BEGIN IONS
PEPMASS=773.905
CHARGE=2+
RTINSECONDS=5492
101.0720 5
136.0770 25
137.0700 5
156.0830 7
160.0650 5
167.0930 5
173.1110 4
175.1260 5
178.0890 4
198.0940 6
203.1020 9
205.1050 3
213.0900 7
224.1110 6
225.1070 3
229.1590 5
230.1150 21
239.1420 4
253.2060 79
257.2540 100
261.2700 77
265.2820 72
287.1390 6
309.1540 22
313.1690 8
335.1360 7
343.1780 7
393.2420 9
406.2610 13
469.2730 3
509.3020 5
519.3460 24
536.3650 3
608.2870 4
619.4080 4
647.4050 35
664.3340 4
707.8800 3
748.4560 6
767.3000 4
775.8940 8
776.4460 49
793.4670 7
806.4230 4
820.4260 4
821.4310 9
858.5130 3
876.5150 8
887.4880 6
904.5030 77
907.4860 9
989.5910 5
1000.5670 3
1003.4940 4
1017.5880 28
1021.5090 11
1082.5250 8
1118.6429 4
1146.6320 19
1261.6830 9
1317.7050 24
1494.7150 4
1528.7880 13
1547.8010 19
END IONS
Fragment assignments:
101.0720: immonium Q
213.0900: y2-NH3
230.1150: y2
287.1390: y3
406.2610: b1
519.3460: b2
619.4080: a3
647.4050: b3
748.4560: a4
776.4460: b4
876.5150: a5
887.4880: b5-NH3
904.5030: b5
989.5910: a6
1000.5670: b6-NH3
1017.5880: b6
1118.6429: a7
1146.6320: b7
1317.7050: b9
First choice: [TMTpro]-TLQEQLENGPN
Confidence in the match: almost certain
Modifications: a TMTpro tag on the N-terminus
Formula: C59[13C]7H108N16[15N]2O24
Bond coverage: 9 of 10
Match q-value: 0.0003
Observed mass: 1545.795 Da
Termini: one end was not made by the enzyme
Order not fixed by the main ion series: P10-N11

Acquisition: Organism: Cricetulus griseus. Sample conditions: run type: fraction series; strain: CHO-K1 GS; material: cells; extract: tryptic peptides, high pH reversed-phase fraction; fraction: fraction 1. The enzyme used for digestion was trypsin. Which instrument? timsTOF Pro.